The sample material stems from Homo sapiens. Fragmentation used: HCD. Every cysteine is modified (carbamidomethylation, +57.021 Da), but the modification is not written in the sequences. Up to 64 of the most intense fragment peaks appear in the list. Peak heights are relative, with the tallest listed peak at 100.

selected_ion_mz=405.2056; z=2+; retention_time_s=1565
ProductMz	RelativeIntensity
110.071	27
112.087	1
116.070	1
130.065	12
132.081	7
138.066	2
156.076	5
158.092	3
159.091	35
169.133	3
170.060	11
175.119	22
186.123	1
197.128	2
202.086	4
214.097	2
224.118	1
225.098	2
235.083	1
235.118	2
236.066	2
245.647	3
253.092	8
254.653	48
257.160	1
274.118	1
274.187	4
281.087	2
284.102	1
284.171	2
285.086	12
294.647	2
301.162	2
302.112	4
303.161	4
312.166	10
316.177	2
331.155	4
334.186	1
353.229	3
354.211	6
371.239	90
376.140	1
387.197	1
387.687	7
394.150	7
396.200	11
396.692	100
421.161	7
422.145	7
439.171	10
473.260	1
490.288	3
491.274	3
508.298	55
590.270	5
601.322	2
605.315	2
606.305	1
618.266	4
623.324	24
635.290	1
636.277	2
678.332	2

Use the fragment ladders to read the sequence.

The neutral mass is 808.397 Da for the 2+ precursor at m/z 405.2056.

Reading the y ions from the C-terminus, with water plus a proton (19.018) as the start:
y1 175.119: +156.101 = R
y2 274.187: +99.068 = V
y3 371.239: +97.052 = P
y4 508.298: +137.059 = H
y5 623.324: +115.026 = D
MH+ minus the last y ion: 186.08 = W

Reading the b ions from the N-terminus, with a proton (1.007) as the start:
b2 302.112: +301.105 = tentatively D + W, order unknown
b3 439.171: +137.059 = H
b5 635.290: +196.119 = tentatively P + V, order unknown
MH+ - H2O - last b ion: 156.10 = R

Peptide match WDHPVR; calc. mass 808.398 Da.

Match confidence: 99%
Fragment assignments: imm(H) at 110.071, imm(R-NH3) at 112.087, y(1)-NH3 at 158.092, imm(W) at 159.091, int. PV-CO at 169.133, y(1) at 175.119, int. PV at 197.128, int. DH-CO at 225.098, int. HP at 235.118, int. DH at 253.092, y(4)++ at 254.653, y(2)-NH3 at 257.160, a(2) at 274.118, y(2) at 274.187, b(2)-H2O at 284.102, b(2) at 302.112, y(5)-H2O++ at 303.161, y(5)++ at 312.166, int. HPV at 334.186, y(3)-H2O at 353.229, y(3)-NH3 at 354.211, y(3) at 371.239, precursor-H2O++ at 396.200, precursor-NH3++ at 396.692, b(3)-H2O at 421.161, b(3) at 439.171, y(4)-H2O at 490.288, y(4)-NH3 at 491.274, y(4) at 508.298, y(5)-H2O at 605.315, y(5) at 623.324, b(5) at 635.290